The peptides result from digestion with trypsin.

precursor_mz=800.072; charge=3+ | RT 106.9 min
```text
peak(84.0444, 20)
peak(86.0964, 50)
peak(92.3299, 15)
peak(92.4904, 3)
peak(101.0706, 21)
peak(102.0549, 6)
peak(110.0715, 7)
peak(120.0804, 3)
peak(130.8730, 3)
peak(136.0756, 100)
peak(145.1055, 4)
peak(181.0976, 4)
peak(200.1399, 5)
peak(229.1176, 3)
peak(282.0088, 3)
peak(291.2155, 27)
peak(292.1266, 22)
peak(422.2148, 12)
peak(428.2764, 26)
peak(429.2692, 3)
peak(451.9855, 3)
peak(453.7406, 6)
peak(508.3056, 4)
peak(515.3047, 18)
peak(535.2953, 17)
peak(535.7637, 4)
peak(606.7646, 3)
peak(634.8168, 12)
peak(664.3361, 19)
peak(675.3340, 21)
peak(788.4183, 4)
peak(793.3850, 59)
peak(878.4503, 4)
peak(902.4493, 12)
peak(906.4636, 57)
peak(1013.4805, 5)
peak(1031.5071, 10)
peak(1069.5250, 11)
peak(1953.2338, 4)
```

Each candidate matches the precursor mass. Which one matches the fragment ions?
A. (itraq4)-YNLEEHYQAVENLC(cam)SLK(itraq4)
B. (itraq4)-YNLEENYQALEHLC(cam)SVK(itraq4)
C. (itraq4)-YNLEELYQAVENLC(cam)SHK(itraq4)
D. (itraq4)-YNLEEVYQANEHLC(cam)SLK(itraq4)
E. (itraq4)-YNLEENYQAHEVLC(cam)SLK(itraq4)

Chosen: C ((itraq4)-YNLEELYQAVENLC(cam)SHK(itraq4)). Ion matches (b and y): 5 for A, 5 for B, 13 for C, 5 for D and 5 for E.

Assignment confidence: 99%
Peak assignments: {"imm E-H2O": 84.04, "imm L/I": 86.10, "imm Q": 101.07, "imm E": 102.05, "imm H": 110.07, "imm Y": 136.08, "int VE": 229.12, "y1+": 291.22, "int YQ": 292.13, "b2+": 422.21, "y2+": 428.28, "y3+": 515.30, "b3+": 535.30, "b4+": 664.34, "y4+": 675.33, "y5+": 788.42, "b5+": 793.39, "y6+": 902.45, "b6+": 906.46, "y7-H2O+": 1013.48, "y7+": 1031.51, "b7+": 1069.53}